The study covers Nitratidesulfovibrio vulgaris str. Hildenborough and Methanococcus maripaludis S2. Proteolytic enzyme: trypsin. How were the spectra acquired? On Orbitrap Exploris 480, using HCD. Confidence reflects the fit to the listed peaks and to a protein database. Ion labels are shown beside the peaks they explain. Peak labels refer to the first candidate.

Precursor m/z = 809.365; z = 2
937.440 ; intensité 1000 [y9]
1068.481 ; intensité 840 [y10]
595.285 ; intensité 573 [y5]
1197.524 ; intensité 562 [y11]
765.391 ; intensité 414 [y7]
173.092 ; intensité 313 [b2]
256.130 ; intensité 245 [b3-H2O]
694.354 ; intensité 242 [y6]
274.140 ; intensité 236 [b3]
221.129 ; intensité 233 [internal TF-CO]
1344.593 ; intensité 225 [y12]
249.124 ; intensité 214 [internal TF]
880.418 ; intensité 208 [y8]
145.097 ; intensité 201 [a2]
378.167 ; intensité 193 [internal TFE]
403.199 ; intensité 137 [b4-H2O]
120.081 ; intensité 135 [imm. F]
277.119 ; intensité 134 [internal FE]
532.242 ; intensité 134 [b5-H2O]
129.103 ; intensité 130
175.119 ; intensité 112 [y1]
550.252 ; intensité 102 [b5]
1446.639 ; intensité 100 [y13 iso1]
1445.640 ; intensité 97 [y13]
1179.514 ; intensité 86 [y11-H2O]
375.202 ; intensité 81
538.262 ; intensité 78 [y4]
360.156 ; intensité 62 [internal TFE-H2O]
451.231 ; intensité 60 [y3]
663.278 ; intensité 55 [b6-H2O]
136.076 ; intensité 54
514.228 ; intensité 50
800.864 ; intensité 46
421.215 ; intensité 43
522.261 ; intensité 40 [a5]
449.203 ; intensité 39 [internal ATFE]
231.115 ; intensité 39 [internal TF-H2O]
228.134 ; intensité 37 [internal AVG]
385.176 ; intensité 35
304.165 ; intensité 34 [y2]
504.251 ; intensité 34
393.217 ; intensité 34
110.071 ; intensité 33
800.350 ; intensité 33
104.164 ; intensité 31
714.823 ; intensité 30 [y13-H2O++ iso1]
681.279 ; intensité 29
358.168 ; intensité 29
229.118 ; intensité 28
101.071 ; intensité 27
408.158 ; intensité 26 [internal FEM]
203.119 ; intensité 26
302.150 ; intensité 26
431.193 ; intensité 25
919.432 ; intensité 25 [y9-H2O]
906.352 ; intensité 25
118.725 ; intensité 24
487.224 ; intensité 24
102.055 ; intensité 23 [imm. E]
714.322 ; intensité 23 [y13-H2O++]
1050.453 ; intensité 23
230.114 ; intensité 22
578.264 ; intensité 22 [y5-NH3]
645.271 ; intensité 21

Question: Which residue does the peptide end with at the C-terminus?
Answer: Arginine, symbol R.

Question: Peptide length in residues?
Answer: Peptide length = 15 residues.

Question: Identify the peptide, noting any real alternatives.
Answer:
#1 TATFEMGDAVGSFER (99%)